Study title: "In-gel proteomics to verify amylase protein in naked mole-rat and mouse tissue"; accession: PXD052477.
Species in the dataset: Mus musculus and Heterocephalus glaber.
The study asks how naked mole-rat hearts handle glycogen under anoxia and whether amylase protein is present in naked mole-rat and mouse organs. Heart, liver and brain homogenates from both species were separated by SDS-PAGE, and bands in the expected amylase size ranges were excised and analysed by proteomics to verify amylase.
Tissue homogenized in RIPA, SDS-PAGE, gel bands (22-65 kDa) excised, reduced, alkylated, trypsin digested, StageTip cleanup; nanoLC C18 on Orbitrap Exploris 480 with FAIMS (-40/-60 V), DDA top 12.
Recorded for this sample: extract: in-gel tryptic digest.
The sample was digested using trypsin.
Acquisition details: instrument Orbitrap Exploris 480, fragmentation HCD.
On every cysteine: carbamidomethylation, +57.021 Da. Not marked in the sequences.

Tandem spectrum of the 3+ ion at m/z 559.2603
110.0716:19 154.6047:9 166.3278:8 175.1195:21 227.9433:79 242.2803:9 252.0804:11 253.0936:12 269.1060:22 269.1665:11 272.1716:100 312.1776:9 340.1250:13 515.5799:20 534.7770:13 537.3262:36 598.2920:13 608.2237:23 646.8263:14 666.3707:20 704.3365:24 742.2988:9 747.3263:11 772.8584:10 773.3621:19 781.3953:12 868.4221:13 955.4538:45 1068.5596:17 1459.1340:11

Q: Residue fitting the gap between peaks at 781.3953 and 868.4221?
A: Between the peaks lies a gap of 87.0268, matching serine (S), for which the residue mass is 87.0320.

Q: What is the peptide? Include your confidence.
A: MHDSHLSSDEPKHR (prob. 99%)

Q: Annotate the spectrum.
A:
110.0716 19 Imm-H
154.6047 9 ?
166.3278 8 ?
175.1195 21 y1
227.9433 79 ?
242.2803 9 ?
252.0804 11 ?
253.0936 12 internal-HD
269.1060 22 b2
269.1665 11 y4++
272.1716 100 ?
312.1776 9 y2
340.1250 13 internal-HDS
515.5799 20 y13+++
534.7770 13 y9++
537.3262 36 y4
598.2920 13 ?
608.2237 23 b5
646.8263 14 y11++
666.3707 20 y5
704.3365 24 y12++
742.2988 9 ?
747.3263 11 ?
772.8584 10 y13++
773.3621 19 ?
781.3953 12 y6
868.4221 13 y7
955.4538 45 y8
1068.5596 17 y9
1459.1340 11 ?